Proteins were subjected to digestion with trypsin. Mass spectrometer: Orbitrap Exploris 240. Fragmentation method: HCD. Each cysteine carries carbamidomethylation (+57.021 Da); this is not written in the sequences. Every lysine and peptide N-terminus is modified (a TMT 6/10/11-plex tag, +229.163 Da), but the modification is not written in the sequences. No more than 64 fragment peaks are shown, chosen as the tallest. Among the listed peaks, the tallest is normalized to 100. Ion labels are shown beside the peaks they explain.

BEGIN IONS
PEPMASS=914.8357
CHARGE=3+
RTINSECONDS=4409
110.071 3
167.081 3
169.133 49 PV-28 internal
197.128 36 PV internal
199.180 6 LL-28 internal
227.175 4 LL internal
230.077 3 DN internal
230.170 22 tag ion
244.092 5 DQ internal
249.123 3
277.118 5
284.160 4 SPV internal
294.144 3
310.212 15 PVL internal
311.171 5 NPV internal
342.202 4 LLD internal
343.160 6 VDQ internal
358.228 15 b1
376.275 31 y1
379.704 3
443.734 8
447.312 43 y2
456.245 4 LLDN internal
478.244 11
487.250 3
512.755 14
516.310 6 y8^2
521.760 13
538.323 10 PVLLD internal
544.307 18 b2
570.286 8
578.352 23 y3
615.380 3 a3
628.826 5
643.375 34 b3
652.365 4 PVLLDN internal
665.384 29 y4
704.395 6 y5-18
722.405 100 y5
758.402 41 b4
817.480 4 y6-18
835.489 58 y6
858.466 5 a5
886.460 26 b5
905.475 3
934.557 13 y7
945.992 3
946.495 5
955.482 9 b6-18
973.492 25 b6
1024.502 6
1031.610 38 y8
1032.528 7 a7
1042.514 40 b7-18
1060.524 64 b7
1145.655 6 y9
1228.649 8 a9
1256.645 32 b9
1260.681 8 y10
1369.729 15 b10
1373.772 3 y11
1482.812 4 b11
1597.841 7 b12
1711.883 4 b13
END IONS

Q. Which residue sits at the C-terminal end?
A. Lysine, i.e. K.

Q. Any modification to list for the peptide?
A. No reportable modification.

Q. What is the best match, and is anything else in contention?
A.
* QWVDQSSPVLLDNPVLGSMAK, high

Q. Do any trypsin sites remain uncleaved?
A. Zero.

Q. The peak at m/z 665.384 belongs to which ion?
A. The peak at m/z 665.384 is the ion y4, which here means the last 4 residues (SMAK), charge 1+.